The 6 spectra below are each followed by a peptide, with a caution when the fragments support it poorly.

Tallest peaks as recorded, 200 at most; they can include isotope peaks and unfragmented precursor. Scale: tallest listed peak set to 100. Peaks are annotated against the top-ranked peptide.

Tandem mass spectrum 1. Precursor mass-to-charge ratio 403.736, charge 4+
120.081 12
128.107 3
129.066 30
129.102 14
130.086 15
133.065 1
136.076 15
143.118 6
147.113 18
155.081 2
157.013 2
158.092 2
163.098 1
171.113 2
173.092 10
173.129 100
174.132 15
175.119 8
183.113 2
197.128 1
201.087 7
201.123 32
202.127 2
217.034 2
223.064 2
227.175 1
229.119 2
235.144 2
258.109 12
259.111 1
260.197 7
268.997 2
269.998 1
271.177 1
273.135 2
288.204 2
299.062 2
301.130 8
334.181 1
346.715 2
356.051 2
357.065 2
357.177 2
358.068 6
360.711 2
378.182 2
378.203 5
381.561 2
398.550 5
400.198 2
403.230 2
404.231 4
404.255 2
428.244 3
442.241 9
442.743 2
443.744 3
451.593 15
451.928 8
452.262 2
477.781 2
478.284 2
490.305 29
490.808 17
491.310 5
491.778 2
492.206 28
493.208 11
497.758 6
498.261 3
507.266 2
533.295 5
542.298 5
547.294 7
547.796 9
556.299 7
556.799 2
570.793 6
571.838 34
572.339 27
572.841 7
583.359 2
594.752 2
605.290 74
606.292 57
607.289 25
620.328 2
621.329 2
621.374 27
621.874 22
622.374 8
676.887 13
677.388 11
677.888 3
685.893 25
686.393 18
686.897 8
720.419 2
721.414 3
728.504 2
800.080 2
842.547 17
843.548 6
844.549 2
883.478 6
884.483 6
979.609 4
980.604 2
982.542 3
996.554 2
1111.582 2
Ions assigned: y1-H2O 129.102, y1-NH3 130.086, immonium Y 136.076, a2 143.118, y1 147.113, b2 171.113, GAE internal 258.109, GAE internal isotope 259.111, y2 260.197, GAEV internal 357.177, y9+++ 381.561, VYH internal 400.198, y8++ 490.305, y8++ isotope 490.808, y8++ 2nd isotope 491.310, y9++ 571.838, y9++ isotope 572.339, y9++ 2nd isotope 572.841, y10++ 621.374, y10++ isotope 621.874, y10++ 2nd isotope 622.374, y11-H2O++ 676.887, y11-H2O++ isotope 677.388, y11-H2O++ 2nd isotope 677.888, y11++ 685.893, y11++ isotope 686.393, y11++ 2nd isotope 686.897, y12++ 721.414, y6 728.504, y7 842.547, y7 isotope 843.548, y7 2nd isotope 844.549, y8 979.609, y8 isotope 980.604
Match: IGAEVYHNLK(+14.02)NVIK
P(correct): 80%
Other contenders: none of these [20%]
Observed mass: 1610.915 Da

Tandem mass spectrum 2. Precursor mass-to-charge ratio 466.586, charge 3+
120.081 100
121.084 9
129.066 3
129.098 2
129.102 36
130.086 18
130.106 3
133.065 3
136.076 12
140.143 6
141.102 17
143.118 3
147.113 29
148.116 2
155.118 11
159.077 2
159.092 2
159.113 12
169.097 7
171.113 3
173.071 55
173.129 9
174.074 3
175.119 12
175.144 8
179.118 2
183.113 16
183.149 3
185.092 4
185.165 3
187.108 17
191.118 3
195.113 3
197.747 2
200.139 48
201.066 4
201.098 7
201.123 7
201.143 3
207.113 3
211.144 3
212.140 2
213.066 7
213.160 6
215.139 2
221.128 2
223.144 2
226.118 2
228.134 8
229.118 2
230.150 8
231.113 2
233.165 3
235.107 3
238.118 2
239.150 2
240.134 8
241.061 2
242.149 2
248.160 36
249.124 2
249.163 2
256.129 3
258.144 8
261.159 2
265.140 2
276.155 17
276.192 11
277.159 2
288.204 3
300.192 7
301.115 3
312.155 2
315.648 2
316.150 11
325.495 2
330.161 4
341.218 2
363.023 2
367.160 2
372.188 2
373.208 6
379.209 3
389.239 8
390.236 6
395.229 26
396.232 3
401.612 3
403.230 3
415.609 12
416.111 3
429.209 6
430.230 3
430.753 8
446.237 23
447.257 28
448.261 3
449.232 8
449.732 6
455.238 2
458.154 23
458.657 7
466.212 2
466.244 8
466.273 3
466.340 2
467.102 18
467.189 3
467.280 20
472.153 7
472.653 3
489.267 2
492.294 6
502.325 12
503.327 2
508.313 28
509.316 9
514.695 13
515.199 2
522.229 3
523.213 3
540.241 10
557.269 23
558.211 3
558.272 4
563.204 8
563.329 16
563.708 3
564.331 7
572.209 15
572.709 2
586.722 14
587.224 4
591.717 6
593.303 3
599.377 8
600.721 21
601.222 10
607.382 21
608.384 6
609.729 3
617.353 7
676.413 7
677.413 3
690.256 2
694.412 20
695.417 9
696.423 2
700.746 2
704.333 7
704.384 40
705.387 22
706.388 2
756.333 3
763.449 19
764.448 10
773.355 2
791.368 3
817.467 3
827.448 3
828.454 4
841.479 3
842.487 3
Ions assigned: b2-H2O++ 120.081, y1-H2O 129.102, y1-NH3 130.086, y1-H2O isotope 130.106, y1 147.113, y1 isotope 148.116, y2-H2O 230.150, b2-H2O 239.150, b2-NH3 240.134, y2 248.160, y2 isotope 249.163, SVL internal 300.192, QDG internal 301.115, b3 372.188, y3 395.229, y3 isotope 396.232, b4 429.209, FSVL internal 447.257, FSVL internal isotope 448.261, y4 508.313, y4 isotope 509.316, b5-NH3 540.241, b5 557.269, b5 isotope 558.272, y5 607.382, y5 isotope 608.384, y6 694.412, y6 isotope 695.417, y6 2nd isotope 696.423, b6 704.333, b7-H2O 773.355, b7 791.368, y7 841.479, y7 isotope 842.487
Match: KQDGQFSVLFTK
P(correct): 99%
Chemical formula: C64H100N16O19
Observed mass: 1396.736 Da
Residues the ladder does not order: K1-D3

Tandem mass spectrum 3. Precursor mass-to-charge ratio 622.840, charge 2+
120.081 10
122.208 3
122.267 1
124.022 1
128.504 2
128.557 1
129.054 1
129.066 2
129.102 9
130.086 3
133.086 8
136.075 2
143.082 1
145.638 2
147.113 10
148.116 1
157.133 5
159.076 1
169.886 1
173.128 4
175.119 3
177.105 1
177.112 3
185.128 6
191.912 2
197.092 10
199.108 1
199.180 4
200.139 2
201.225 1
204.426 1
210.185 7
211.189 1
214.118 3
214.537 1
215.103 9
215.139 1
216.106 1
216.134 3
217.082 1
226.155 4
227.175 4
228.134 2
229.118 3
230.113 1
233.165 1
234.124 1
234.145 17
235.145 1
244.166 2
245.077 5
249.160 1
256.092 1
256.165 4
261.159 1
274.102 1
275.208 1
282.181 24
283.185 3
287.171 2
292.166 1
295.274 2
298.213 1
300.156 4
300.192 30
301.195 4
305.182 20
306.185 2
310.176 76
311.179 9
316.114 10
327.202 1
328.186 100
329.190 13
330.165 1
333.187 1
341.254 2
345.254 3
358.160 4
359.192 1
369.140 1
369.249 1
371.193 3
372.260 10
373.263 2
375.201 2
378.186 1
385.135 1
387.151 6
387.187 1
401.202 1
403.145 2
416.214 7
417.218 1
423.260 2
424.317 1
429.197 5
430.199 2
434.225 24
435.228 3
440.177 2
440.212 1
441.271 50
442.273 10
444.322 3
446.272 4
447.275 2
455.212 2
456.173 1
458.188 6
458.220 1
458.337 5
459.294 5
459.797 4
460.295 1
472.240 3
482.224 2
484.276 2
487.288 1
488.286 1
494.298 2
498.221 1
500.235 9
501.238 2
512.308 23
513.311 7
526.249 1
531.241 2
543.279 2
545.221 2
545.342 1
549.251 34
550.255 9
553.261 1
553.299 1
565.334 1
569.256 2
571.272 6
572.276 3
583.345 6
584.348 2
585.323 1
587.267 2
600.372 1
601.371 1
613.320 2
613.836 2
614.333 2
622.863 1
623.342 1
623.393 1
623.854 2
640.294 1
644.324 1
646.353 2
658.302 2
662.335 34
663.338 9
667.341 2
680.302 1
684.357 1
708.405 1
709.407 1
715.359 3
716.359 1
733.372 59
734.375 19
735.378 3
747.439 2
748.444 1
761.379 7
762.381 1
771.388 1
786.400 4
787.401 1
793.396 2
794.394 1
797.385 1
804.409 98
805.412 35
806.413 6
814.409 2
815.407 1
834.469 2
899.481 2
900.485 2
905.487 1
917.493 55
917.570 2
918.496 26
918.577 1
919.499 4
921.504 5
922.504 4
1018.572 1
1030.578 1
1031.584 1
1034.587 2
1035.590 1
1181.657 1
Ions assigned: y1-H2O 129.102, y1-NH3 130.086, AA internal 143.082, y1 147.113, y1 isotope 148.116, LA-CO internal 157.133, AS internal 159.076, LA internal 185.128, b2-H2O 197.092, IL-CO internal 199.180, b2 215.103, b2 isotope 216.106, y2-H2O 216.134, DE-CO internal 217.082, IL internal 227.175, ID internal 229.118, y2 234.145, DE internal 245.077, LAA internal 256.165, y3-H2O 287.171, ILA internal 298.213, AID internal 300.156, a3 300.192, a3 isotope 301.195, y3 305.182, y3 isotope 306.185, b3-H2O 310.176, b3-H2O isotope 311.179, DEA internal 316.114, b3 328.186, b3 isotope 329.190, IDE internal 358.160, ILAA internal 369.249, AAID internal 371.193, DEAS internal 403.145, y4-H2O 416.214, y4-H2O isotope 417.218, b4-H2O 423.260, AIDE internal 429.197, AIDE internal isotope 430.199, y4 434.225, y4 isotope 435.228, b4 441.271, b4 isotope 442.273, b5-H2O 494.298, b5 512.308, b5 isotope 513.311, y5-H2O 531.241, y5 549.251, y5 isotope 550.255, b6-H2O 565.334, b6 583.345, b6 isotope 584.348, p-H2O++ 613.836, p-H2O++ isotope 614.333, y6-H2O 644.324, y6 662.335, y6 isotope 663.338, y7-H2O 715.359, y7-H2O isotope 716.359, y7 733.372, y7 isotope 734.375, y7 2nd isotope 735.378, y8-H2O 786.400, y8-H2O isotope 787.401, y8 804.409, y8 isotope 805.412, y8 2nd isotope 806.413, y9-H2O 899.481, y9-H2O isotope 900.485, y9 917.493, y9 isotope 918.496, y9 2nd isotope 919.499, y10 1030.578
Match: (+27.99)-VSILAAIDEASK
P(correct): 75%
Other contenders: VS(+27.99)ILAAIDEASK [10%]
The site of the modification is ambiguous.
Observed mass: 1243.665 Da

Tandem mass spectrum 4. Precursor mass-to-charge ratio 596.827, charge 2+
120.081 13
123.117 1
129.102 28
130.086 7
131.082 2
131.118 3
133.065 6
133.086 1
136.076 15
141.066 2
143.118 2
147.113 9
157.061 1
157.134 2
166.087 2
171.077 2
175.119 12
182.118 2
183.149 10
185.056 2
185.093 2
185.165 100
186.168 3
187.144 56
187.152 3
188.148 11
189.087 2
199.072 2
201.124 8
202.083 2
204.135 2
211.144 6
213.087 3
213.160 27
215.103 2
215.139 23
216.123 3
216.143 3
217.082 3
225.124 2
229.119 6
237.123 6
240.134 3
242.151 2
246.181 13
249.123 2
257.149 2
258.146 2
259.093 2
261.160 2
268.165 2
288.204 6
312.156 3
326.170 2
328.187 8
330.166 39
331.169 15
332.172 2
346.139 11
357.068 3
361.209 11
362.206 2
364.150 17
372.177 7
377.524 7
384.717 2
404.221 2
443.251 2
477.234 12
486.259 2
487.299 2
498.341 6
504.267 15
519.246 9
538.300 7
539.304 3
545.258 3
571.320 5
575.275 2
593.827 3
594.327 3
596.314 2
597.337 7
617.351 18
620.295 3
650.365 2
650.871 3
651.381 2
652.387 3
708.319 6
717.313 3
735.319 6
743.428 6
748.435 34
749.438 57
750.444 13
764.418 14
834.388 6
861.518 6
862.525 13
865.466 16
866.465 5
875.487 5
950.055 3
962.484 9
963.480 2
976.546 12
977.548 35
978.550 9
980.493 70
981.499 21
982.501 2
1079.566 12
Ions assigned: immonium F 120.081, y1-H2O 129.102, y1-NH3 130.086, y1 147.113, a2 185.165, a2 isotope 186.168, b2 213.160, y2 246.181, b3 328.187, DTF-H2O internal 346.139, y3 361.209, TFL internal 362.206, DTF internal 364.150, LE(+14.02)D internal 372.177, FLE(+14.02) internal 404.221, DTFL internal 477.234, y4-H2O 486.259, y4 504.267, FLE(+14.02)D internal 519.246, y5 617.351, y6 764.418, y7 865.466, y7 isotope 866.465, y8-H2O 962.484, y8-H2O isotope 963.480, y8 980.493, y8 isotope 981.499, y8 2nd isotope 982.501, y9 1079.566
Match: LVDTFLE(+14.02)DVK
P(correct): 90%
Chemical formula: C55H89N11O18
Observed mass: 1191.639 Da
Residues the ladder does not order: none

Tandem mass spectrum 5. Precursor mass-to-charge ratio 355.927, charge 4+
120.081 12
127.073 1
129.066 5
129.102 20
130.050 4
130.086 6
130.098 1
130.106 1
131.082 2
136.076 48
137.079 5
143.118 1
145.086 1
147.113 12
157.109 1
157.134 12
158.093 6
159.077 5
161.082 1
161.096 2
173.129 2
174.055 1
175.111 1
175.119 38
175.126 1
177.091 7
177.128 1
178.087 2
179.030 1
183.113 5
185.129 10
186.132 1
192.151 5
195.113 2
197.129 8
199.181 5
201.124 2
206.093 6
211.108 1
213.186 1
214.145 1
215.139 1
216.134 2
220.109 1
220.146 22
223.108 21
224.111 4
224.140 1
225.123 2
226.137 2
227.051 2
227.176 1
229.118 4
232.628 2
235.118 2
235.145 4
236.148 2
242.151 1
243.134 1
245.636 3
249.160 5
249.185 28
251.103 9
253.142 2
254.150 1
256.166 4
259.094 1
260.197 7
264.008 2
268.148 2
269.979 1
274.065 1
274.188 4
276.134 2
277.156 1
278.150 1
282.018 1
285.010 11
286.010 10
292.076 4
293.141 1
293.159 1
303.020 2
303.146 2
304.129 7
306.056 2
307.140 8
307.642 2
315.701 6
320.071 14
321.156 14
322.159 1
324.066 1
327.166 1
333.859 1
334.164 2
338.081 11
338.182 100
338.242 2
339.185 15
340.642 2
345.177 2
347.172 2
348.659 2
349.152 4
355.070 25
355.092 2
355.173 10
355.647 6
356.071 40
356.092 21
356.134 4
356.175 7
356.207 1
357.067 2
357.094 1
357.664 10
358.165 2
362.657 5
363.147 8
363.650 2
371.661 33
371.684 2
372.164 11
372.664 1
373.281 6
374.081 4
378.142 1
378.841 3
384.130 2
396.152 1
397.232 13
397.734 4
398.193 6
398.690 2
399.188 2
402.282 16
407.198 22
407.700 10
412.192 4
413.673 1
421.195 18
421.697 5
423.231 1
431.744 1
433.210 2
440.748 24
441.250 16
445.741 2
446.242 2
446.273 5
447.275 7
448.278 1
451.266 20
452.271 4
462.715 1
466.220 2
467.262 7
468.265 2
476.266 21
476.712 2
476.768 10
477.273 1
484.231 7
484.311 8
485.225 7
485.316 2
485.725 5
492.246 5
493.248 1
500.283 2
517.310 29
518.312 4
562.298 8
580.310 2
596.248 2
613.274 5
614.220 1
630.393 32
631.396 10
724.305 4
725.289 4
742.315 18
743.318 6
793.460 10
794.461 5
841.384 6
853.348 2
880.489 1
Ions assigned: immonium Y 136.076, immonium Y isotope 137.079, y1-H2O 157.109, y1-NH3 158.093, y2-NH3++ 161.082, y1 175.119, y3++ 226.137, b4++ 307.140, b4++ isotope 307.642, y2-NH3 321.156, y2-NH3 isotope 322.159, y2 338.182, y2 isotope 339.185, b2 347.172, b5-H2O++ 362.657, b5-NH3++ 363.147, b5-NH3++ isotope 363.650, b5++ 371.661, b5++ isotope 372.164, b5++ 2nd isotope 372.664, HEE-H2O internal 378.142, HEE internal 396.152, b6-H2O++ 412.192, b6++ 421.195, b6++ isotope 421.697, y3 451.266, y3 isotope 452.271, b3-H2O 466.220, b7-H2O++ 476.712, b3 484.231, y4-H2O 562.298, y4 580.310, b4-NH3 596.248, b4 613.274, W(+31.99)HEE internal 614.220, b5-H2O 724.305, b5-NH3 725.289, b5 742.315, b5 isotope 743.318, b6 841.384
Match: KW(+31.99)HEEVEIYR
P(correct): 90%
Chemical formula: C64H93N17O20
Observed mass: 1419.679 Da
Residues the ladder does not order: K1-W2

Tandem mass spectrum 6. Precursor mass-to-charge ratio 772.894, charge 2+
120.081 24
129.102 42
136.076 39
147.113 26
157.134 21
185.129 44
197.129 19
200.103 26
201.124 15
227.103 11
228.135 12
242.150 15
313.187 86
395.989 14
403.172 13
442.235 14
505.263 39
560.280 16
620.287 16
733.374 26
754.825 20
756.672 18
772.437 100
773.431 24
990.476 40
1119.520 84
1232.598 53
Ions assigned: y1-H2O 129.102, y1 147.113, a2 157.134, b2 185.129, AQ internal 200.103, QL internal 242.150, b3 313.187, y4 505.263, y5 620.287, y6 733.374, y8 990.476, y9 1119.520, y10 1232.598
Match: IAQLEEQLDNE(+14.02)TK
P(correct): 85%
Other contenders: none of these [15%]
Chemical formula: C65H109N17O26
Observed mass: 1543.773 Da
Residues the ladder does not order: I1-A2, E6-Q7, N10-T12

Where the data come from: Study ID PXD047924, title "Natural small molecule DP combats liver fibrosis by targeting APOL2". The origin of the sample is Homo sapiens. Sample conditions: strain: LX-2; material: hepatic stellate cell lysate (in vitro labeling); comparison: 20 µM DP-PT probe versus 20 µM DP-PT probe plus 100 µM DP. Proteins were proteolysed with trypsin. Note that the data were acquired on Q Exactive with HCD fragmentation.